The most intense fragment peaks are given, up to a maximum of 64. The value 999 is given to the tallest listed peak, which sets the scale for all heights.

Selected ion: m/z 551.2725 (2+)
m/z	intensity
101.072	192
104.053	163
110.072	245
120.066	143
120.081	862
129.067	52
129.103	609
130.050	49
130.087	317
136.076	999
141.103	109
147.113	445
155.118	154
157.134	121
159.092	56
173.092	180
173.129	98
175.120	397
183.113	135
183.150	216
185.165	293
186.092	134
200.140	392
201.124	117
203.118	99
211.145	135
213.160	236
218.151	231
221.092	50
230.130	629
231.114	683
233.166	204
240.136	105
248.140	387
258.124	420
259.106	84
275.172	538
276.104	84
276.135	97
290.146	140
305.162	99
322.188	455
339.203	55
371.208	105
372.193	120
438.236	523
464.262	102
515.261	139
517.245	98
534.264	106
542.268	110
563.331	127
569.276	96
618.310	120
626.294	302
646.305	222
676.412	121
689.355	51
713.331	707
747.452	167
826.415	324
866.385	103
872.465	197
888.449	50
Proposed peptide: QFLSGMYGAK
ID confidence: secure, 99%
Also possible: none in contention
Elemental formula: C50H76N12O14S | Monoisotopic mass: 1100.5325 Da | Error: -1.8 ppm | Explained intensity: 58% | From protein: Epoxide hydrolase (NCU00350, Q7RZL5) | Residues: 209-218 | Organism: Neurospora crassa | Observed mass: 1100.530 Da | Order taken from the database: Q1-F2
Fragment annotation:
101.072	192	a1
104.053	163	imm M
110.072	245	unknown
120.066	143	unknown
120.081	862	imm F
129.067	52	internal GA
129.103	609	y1-H2O
130.050	49	unknown
130.087	317	y1-NH3
136.076	999	imm Y
141.103	109	unknown
147.113	445	y1
155.118	154	unknown
157.134	121	unknown
159.092	56	unknown
173.092	180	unknown
173.129	98	unknown
175.120	397	unknown
183.113	135	unknown
183.150	216	unknown
185.165	293	unknown
186.092	134	unknown
200.140	392	y2-H2O
201.124	117	y2-NH3
203.118	99	unknown
211.145	135	unknown
213.160	236	unknown
218.151	231	y2
221.092	50	internal YG
230.130	629	unknown
231.114	683	unknown
233.166	204	unknown
240.136	105	unknown
248.140	387	a2
258.124	420	b2-H2O
259.106	84	b2-NH3
275.172	538	y3
276.104	84	internal SGM
276.135	97	b2
290.146	140	unknown
305.162	99	unknown
322.188	455	unknown
339.203	55	unknown
371.208	105	b3-H2O
372.193	120	b3-NH3
438.236	523	y4
464.262	102	unknown
515.261	139	b5-H2O
517.245	98	unknown
534.264	106	unknown
542.268	110	precursor-H2O++
563.331	127	unknown
569.276	96	y5
618.310	120	unknown
626.294	302	y6
646.305	222	b6-H2O
676.412	121	unknown
689.355	51	unknown
713.331	707	y7
747.452	167	unknown
826.415	324	y8
866.385	103	b8-H2O
872.465	197	unknown
888.449	50	unknown

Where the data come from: Sample origin: Neurospora crassa. Recorded for this sample: strain: FGSC 2489; genotype: wild type; medium: Vogel's salts, pre-grown on 2% sucrose; treatment: cellobiose; dose: 0.5%; time: 2 minute. The digestion used trypsin. Mass spectrometer: Q Exactive.